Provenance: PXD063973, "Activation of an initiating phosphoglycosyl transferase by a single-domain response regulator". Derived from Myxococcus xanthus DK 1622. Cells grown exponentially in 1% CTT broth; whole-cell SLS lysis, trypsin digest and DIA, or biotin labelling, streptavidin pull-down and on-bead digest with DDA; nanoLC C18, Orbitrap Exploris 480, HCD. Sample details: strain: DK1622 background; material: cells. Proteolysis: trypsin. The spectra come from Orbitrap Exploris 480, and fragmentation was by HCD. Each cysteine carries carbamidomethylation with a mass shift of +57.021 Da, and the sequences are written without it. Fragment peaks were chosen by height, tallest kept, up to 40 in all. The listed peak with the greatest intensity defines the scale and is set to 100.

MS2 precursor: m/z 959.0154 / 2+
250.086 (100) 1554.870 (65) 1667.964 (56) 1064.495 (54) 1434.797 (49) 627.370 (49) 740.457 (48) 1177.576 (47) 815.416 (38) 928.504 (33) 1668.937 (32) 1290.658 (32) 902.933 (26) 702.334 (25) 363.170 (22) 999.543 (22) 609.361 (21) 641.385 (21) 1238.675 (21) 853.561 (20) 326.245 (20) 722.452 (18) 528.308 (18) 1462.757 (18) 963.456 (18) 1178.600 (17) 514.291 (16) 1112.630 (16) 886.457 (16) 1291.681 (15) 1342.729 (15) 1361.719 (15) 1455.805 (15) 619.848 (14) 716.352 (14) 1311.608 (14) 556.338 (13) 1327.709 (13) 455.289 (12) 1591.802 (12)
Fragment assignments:
| m/z | ion |
|---|---|
| 250.09 | y2 |
| 363.17 | y3 |
| 963.46 | y8 |
| 1064.50 | y9 |
| 1177.58 | y10 |
| 1290.66 | y11 |
| 1361.72 | y12 |
| 1462.76 | y13 |
| 1591.80 | y14 |
| 326.25 | b3 |
| 455.29 | b4 |
| 556.34 | b5 |
| 627.37 | b6 |
| 740.46 | b7 |
| 853.56 | b8 |
| 1327.71 | b12 |
| 1455.81 | b13 |
| 1554.87 | b14 |
| 1667.96 | b15 |
| 609.36 | b6-H2O |
| 722.45 | b7-H2O |
Call: VILETALLTDEEKVIAC
Assignment confidence: 99%
Mods: only the fixed ones
Elemental formula: C84H145N19O29S
Calculated mass: 1916.0176 Da
Share of listed intensity explained: 61%
Backbone bonds with an ion: 11 of 16
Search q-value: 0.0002
Source protein: Deoxyribose-phosphate aldolase (deoC, Q1D0G6)
Protein positions: 130-146
Organism: Myxococcus xanthus
Residues whose order the peaks leave open: V1-L3, D10-E12, A16-C17